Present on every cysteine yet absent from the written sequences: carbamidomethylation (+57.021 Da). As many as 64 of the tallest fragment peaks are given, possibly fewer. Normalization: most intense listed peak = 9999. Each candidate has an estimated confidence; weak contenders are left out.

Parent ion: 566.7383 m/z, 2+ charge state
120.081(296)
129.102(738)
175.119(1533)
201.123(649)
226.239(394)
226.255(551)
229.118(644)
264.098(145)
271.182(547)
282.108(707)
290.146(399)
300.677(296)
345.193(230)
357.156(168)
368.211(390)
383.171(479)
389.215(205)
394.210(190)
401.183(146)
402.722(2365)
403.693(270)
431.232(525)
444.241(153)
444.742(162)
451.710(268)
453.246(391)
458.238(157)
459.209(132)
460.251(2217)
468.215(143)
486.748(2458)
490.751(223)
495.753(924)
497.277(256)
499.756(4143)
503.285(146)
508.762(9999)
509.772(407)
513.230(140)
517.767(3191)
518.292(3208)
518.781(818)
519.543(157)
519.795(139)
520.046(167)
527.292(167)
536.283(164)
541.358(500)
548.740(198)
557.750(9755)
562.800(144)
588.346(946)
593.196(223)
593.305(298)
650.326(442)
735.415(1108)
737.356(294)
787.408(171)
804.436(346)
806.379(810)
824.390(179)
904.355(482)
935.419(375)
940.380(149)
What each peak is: {"y1": 175.119, "y2": 290.146, "y3": 389.215, "y4": 536.283, "y5": 593.305, "y6": 650.326, "y7": 737.356, "y8": 904.355, "b2": 229.118, "y8-H3PO4": 806.379, "y8-H3PO4 2+": 403.693, "y9-H3PO4": 935.419, "y9-H3PO4 2+": 468.215, "a2": 201.123, "F immonium": 120.081}
ID: VES(ph)SGGFVDR (0.85) / none of these (0.15)
PTMs: phosphorylation on S3 | Theoretical neutral mass: 1131.4598 Da | Precursor error: +2.0 ppm | Matched intensity: 12% | Bond coverage: 8 of 9 | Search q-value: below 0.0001 | Precursor neutral mass: 1131.462 Da | Stretches of unproven order: V1-E2

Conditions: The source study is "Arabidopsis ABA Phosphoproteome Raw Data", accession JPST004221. Sample: Arabidopsis thaliana. Sample conditions: strain: Col-0; genotype: wild type; material: root; treatment: abscisic acid (ABA); dose: 50 µM; time: 0 min; extract: phosphopeptide enrichment (HAMMOC). Digestion was done with trypsin. The fragmentation method was HCD, and the measurements were made on Q Exactive.